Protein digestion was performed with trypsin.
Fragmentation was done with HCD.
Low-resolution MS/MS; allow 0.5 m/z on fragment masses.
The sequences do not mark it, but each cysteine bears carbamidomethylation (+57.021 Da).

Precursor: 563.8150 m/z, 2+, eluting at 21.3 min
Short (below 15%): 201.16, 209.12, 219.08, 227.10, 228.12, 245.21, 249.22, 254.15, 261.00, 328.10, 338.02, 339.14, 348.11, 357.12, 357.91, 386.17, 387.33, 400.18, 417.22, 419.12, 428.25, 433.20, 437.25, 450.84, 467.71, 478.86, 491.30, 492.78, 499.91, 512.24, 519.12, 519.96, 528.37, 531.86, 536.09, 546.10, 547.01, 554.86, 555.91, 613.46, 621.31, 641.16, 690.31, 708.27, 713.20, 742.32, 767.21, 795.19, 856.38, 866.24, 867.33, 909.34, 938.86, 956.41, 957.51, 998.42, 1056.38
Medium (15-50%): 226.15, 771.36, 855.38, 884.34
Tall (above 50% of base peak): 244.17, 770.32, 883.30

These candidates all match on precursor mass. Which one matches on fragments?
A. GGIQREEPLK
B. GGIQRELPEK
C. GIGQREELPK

Option C: GIGQREELPK.

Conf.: 99%
Fragment ions: 226.15 -> y2-H2O, 244.17 -> y2, 328.10 -> a4, 338.02 -> b4-H2O, 357.12 -> y3, 512.24 -> b5, 742.32 -> a7, 770.32 -> b7, 771.36 -> y6, 855.38 -> a8, 883.30 -> b8, 884.34 -> b8 iso1, 956.41 -> y8, 957.51 -> y8 iso1